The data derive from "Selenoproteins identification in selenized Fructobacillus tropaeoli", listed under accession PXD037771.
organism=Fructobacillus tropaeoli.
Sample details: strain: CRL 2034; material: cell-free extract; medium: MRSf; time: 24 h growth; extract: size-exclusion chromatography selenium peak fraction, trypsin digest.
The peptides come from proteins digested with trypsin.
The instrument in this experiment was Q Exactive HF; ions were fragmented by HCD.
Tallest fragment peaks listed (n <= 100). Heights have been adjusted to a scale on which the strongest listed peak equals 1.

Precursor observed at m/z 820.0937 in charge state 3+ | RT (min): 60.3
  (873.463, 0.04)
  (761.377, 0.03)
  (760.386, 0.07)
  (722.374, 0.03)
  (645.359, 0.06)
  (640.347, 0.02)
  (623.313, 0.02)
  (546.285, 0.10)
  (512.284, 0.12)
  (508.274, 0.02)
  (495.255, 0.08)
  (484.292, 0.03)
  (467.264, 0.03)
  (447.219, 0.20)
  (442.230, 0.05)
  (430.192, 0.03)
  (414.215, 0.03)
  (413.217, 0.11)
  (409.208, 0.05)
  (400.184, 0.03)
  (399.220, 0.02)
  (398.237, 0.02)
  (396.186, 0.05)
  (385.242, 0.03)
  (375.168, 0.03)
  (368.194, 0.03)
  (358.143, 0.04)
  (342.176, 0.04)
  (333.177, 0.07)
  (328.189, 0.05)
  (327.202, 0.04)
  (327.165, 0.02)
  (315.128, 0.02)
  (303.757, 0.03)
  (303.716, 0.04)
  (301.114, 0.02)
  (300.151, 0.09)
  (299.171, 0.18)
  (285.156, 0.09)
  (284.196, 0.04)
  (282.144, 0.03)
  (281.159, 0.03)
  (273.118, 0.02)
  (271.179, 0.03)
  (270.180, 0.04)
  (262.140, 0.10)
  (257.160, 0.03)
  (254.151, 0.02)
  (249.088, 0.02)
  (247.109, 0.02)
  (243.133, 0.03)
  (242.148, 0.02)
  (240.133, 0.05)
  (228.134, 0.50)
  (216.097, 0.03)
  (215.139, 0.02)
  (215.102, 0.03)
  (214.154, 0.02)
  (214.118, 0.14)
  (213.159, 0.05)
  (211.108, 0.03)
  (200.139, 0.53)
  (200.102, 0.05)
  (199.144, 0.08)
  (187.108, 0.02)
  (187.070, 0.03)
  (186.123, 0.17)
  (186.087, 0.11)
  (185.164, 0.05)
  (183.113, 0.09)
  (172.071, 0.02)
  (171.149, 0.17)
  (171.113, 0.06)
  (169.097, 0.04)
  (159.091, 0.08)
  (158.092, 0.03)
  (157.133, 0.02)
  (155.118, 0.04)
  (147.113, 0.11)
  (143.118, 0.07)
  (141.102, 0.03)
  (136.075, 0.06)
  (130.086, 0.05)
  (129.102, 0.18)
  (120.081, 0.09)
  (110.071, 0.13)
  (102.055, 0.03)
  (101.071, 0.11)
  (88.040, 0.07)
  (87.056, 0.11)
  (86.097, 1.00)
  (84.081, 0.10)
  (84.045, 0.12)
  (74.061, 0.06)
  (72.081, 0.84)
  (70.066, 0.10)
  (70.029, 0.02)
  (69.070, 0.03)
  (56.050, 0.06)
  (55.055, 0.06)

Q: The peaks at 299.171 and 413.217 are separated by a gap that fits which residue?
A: Here the gap is 114.046, a match for asparagine (N) with its residue mass of 114.043.

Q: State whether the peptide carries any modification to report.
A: Affirmative: oxidation on M8.

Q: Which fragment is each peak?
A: imm. V at 72.081, y1^2 at 74.061, imm. Q-17 at 84.045, imm. K-17 at 84.081, imm. L/I at 86.097, a1 at 87.056, imm. D at 88.040, imm. Q at 101.071, y1-18 at 129.102, y1-17 at 130.086, GI-28 internal at 143.118, y1 at 147.113, AN-28 internal at 158.092, GI internal at 171.113, VV-28 internal at 171.149, NG internal at 172.071, VL-28 internal at 185.164, AN internal at 186.087, NV-28 internal at 186.123, AD internal at 187.070, DV-28 internal at 187.108, VV internal at 199.144, a2 at 200.139, b2-17 at 211.108, VL internal at 213.159, NV internal at 214.118, DV internal at 215.102, TN internal at 216.097, b2 at 228.134, VM[Oxidation] internal at 247.109, M[Oxidation]T internal at 249.088, y2 at 262.140, a3 at 271.179, TNG internal at 273.118, b3-18 at 281.159, b3-17 at 282.144, ANV internal at 285.156, b3 at 299.171, NAD internal at 301.114, VQV internal at 327.202, VLD internal at 328.189, y3 at 333.177, NVQ internal at 342.176, QVM[Oxidation] internal at 375.168, b4-17 at 396.186, LANV internal at 398.237, VNAD internal at 400.184, b4 at 413.217, y4-17 at 430.192, NVLD internal at 442.230, y4 at 447.219, b5-17 at 495.255, b5 at 512.284, y5 at 546.285, b6-17 at 623.313, b6 at 640.347, y6 at 645.359, b7-17 at 722.374, y7 at 760.386, y8 at 873.463

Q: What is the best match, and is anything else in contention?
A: NLANVQVM[Oxidation]TTNGINVLDVVNADK (very strong, 99%)

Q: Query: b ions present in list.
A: b2, b3, b4, b5 and b6.

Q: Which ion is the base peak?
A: Identity of m/z 86.097: imm. L/I - the immonium ion of leucine or isoleucine.

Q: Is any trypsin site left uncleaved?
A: No missed cleavages.

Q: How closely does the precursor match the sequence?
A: The computed m/z is 820.0917; the error is therefore +2.4 ppm.